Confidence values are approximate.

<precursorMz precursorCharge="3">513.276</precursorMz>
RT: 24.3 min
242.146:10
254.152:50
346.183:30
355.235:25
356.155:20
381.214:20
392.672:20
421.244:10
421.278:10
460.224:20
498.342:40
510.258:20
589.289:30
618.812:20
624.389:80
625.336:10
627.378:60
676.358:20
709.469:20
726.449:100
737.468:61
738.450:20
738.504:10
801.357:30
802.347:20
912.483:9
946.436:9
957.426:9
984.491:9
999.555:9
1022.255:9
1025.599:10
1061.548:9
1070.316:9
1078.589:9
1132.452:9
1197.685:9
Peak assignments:
y3 +GNR: 346.183
y4 +N: 460.224
y7 +PDE: 801.357
b5: 624.389
b6 +L: 737.468
b9 +PDE: 1078.589
b11^2+ +NG: 625.336
y7-17^2+: 392.672
Sequences that fit:
* LIHLFLPDENGNR	fairly high
Cleavages seen: 5 of 12
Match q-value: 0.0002
Precursor neutral mass: 1536.806 Da
Order not fixed by the main ion series: L1-F5, P7-E9, N12-R13

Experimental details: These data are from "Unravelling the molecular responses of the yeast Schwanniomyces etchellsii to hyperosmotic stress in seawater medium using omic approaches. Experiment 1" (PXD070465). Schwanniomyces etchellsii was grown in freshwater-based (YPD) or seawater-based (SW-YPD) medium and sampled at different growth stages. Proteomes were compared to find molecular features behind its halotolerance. Sample conditions: organism: Schwanniomyces etchellsii; strain: CECT 11406; material: yeast cells. Proteins were subjected to digestion with trypsin. For these measurements the instrument was TripleTOF 6600+.